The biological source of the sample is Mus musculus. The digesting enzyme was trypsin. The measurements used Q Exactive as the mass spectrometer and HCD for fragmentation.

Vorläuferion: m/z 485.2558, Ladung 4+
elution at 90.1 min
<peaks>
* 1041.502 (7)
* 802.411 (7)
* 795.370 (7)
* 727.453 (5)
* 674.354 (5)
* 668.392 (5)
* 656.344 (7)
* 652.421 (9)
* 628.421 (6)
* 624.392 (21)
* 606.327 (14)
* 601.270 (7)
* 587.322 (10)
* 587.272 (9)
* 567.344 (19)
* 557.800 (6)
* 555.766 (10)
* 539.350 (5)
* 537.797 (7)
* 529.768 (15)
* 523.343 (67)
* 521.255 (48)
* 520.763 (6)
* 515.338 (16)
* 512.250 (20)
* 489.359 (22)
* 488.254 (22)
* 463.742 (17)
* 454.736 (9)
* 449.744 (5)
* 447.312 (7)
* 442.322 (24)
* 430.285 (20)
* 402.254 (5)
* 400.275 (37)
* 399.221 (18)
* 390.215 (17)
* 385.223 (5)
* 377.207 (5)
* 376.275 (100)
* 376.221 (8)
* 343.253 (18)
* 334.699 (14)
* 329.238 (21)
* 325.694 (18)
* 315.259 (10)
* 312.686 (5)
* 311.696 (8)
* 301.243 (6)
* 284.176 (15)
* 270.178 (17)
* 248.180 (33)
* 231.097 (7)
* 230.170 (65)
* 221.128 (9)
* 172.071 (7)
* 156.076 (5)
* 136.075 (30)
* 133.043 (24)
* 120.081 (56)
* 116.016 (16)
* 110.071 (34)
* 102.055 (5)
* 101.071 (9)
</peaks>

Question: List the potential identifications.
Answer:
* (+229.16)-ISHTEEDC(+57.02)LTFK(+229.16) - 99%

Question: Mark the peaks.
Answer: 376.275 y1, 523.343 y2, 624.392 y3, 343.253 b1, 430.285 b2, 567.344 b3, 284.176 b3 2+, 668.392 b4, 334.699 b4 2+, 399.221 b5 2+, 463.742 b6 2+, 1041.502 b7, 521.255 b7 2+, 601.270 b8 2+, 325.694 b4-H2O 2+, 390.215 b5-H2O 2+, 454.736 b6-H2O 2+, 512.250 b7-H2O 2+, 315.259 a1, 539.350 a3, 231.097 int(TE), 102.055 imm(E), 110.071 imm(H), 120.081 imm(F), 133.043 imm(C(cam)), 230.170 tag ion